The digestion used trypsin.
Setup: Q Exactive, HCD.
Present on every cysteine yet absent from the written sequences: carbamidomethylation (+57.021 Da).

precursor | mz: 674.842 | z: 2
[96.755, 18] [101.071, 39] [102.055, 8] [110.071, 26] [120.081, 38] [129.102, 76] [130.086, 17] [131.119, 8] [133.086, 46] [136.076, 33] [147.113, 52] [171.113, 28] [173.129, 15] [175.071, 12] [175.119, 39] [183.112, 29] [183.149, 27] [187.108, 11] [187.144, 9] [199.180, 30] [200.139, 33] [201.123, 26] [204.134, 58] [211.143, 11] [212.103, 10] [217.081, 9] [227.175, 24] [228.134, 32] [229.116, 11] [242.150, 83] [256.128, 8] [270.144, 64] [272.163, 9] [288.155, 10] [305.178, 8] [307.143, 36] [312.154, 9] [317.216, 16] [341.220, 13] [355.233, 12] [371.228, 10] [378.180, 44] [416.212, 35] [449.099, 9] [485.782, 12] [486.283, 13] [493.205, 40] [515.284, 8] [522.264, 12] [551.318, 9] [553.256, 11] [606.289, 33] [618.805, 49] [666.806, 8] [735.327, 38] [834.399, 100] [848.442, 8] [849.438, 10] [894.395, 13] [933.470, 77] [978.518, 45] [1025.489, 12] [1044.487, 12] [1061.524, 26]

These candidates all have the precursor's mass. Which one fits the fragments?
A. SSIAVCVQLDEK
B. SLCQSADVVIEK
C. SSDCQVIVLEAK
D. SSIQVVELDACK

Option: D; peptide: SSIQVVELDACK. A count of matched b and y ions gives 4 for A, 2 for B, 2 for C and 13 for D.

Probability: 0.99
Fragment assignments: 101.07 -> Imm-Q | 102.06 -> Imm-E | 129.10 -> y1-H2O | 130.09 -> y1-NH3 | 147.11 -> y1 | 175.07 -> b2 | 270.14 -> b3-H2O | 288.16 -> b3 | 307.14 -> y2 | 341.22 -> internal-IQV | 378.18 -> y3 | 416.21 -> b4 | 493.21 -> y4 | 515.28 -> b5 | 522.26 -> y9-H2O^2 | 606.29 -> y5 | 735.33 -> y6 | 834.40 -> y7 | 933.47 -> y8 | 1061.52 -> y9